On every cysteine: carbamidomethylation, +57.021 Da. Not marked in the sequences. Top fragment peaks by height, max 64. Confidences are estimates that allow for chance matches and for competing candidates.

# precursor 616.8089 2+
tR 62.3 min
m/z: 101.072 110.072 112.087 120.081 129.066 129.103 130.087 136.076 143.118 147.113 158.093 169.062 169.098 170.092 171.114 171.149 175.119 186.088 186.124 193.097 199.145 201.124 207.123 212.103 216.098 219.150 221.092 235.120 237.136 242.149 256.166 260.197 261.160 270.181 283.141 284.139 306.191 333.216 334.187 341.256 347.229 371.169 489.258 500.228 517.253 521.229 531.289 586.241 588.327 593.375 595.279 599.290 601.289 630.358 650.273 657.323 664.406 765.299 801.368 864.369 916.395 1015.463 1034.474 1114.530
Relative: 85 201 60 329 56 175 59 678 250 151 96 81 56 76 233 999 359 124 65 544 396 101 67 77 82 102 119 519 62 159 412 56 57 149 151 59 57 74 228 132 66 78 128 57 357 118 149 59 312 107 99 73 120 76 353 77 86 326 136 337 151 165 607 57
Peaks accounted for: 112.087: R-NH3 immonium | 158.093: y1-NH3 | 171.149: a2 | 175.119: y1 | 199.145: b2 | 256.166: b3 | 270.181: VGL internal | 521.229: y3 | 650.273: y4 | 765.299: y5 | 864.369: y6 | 1034.474: y8
Call: VVGLVDECWR 0.99
Modified residues: only the fixed ones
Molecular formula: C54H85N15O16S
Precursor error: +1.1 ppm
Share of listed intensity explained: 36%
Bonds covered: 7 of 9

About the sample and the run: Digest: trypsin. These are HCD spectra acquired on Q Exactive HF.